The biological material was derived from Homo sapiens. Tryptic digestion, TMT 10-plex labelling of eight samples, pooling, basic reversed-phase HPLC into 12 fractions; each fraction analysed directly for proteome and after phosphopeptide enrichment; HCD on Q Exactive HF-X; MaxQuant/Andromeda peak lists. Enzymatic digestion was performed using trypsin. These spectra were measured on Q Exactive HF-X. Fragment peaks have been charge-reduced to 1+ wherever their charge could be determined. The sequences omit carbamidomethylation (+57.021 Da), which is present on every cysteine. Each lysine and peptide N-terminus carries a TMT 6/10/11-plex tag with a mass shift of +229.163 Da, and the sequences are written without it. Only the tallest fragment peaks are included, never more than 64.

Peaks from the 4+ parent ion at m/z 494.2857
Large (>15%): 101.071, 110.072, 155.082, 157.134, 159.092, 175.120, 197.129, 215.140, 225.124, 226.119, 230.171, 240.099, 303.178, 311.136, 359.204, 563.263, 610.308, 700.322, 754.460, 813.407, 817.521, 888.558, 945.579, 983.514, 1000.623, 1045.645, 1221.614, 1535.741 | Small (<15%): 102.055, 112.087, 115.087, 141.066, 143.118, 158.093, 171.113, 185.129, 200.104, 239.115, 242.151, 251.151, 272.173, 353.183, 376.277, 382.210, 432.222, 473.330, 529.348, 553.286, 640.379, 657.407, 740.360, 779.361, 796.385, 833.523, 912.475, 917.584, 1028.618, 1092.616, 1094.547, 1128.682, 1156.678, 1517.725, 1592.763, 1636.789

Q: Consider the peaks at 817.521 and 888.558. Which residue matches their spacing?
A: The difference is 71.037, which corresponds to alanine (A), residue mass 71.037.

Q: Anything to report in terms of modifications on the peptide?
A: Yes, the following: oxidation on M6.

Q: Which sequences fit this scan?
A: TKEAGM(ox)QPQLQIR
Estimated probability: 99%

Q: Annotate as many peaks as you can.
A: immonium Q at 101.071, immonium E at 102.055, immonium R-17 at 112.087, y(1)-17 at 158.093, y(1) at 175.120, whole tag at 230.171, y(4) at 529.348, y(5)-17 at 640.379, y(5) at 657.407, y(6) at 754.460, b(3) at 817.521, b(4) at 888.558, a(5) at 917.584, b(5) at 945.579, b(6)-64 at 1028.618, b(6) at 1092.616, b(7)-64 at 1156.678

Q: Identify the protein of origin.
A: Hypoxia up-regulated protein 1 (HYOU1, Q9Y4L1), residues 250 to 262.

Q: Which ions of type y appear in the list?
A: y1, y4, y5 and y6.

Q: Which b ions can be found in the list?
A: b3, b4, b5 and b6.

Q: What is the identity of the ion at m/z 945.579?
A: Identity of m/z 945.579: b(5) - the first 5 residues (TKEAG), charge 1+.